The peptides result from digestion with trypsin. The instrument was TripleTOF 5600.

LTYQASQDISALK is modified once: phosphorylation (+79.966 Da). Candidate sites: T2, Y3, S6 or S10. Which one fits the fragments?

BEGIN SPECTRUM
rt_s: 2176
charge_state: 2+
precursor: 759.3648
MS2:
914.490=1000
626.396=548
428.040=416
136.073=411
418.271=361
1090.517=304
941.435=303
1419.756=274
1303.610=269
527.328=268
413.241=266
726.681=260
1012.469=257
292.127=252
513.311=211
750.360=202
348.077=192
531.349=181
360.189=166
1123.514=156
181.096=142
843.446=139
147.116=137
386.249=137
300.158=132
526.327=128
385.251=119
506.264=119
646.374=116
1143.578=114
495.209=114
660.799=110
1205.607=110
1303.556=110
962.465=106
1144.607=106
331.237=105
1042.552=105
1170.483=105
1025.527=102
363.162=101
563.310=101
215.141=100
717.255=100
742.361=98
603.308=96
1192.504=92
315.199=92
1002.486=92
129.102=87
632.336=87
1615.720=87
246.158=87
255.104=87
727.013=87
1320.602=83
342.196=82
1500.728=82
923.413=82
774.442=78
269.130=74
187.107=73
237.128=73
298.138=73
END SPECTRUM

b4 at 506.264, y8 at 941.435 and y9 at 1012.469 will fit S6 but will not fit Y3. The observation of y8 at 941.435, y9 at 1012.469 and y11 at 1303.610 is consistent with S6 and inconsistent with T2. ion(s): y4 at 418.271, y5 at 531.349 and y6 at 646.374 | fits: S6 | does not fit: S10. Localized to S6: LTYQAS(ph)QDISALK.

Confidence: very high, 99%
Marked peaks: [(147.116, "y1"), (331.237, "y3"), (418.271, "y4"), (531.349, "y5"), (646.374, "y6"), (774.442, "y7"), (941.435, "y8"), (1012.469, "y9"), (1303.610, "y11"), (215.141, "b2"), (506.264, "b4"), (129.102, "y1-H2O"), (843.446, "y8-H3PO4"), (923.413, "y8-H2O"), (914.490, "y9-H3PO4"), (1042.552, "y10-H3PO4"), (1123.514, "y10-NH3"), (1205.607, "y11-H3PO4"), (603.308, "y11-H3PO4++"), (360.189, "b3-H2O"), (1002.486, "b9-H3PO4"), (1170.483, "b10-NH3"), (750.360, "prec-H2O++"), (136.073, "immonium Y")]